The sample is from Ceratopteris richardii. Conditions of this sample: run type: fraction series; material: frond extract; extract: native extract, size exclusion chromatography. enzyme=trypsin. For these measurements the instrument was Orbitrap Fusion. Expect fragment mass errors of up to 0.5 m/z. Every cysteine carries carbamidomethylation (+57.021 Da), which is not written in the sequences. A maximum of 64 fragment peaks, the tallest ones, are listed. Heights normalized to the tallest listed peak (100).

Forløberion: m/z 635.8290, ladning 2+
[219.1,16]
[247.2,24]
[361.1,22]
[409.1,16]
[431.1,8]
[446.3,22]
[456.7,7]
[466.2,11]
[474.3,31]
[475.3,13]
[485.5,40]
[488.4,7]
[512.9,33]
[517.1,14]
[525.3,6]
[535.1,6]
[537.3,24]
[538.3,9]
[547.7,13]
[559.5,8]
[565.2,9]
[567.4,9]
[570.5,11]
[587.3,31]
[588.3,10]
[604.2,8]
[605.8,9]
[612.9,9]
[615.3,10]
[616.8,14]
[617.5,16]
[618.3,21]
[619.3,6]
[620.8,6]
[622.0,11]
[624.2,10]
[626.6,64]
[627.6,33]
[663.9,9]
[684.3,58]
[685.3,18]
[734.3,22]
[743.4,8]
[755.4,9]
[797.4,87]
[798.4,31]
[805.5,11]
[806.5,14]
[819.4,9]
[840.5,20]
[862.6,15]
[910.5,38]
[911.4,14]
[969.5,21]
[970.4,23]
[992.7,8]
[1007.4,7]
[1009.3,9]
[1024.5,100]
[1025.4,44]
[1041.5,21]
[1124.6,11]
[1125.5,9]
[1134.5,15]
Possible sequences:
- FVNLIM[Oxidation]AGFDK (99%)
Elemental formula: C59H91N13O16S
Mass error: +0.6 ppm
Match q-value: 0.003
Neutral mass: 1269.643 Da
Order not fixed by the main ion series: F1-V2, F9-D10
Peak assignments: 219.1 [a2]; 247.2 [b2]; 361.1 [b3]; 409.1 [y3]; 446.3 [a4]; 466.2 [y4]; 474.3 [b4]; 475.3 [b4 iso1]; 512.9 [y9^2+]; 537.3 [y5]; 538.3 [y5 iso1]; 559.5 [a5]; 587.3 [b5]; 588.3 [b5 iso1]; 626.6 [parent-H2O^2+]; 684.3 [y6]; 685.3 [y6 iso1]; 734.3 [b6]; 797.4 [y7]; 798.4 [y7 iso1]; 805.5 [b7]; 862.6 [b8]; 910.5 [y8]; 911.4 [y8 iso1]; 1007.4 [y9-NH3]; 1024.5 [y9]; 1025.4 [y9 iso1]; 1124.6 [b10]; 1125.5 [b10 iso1]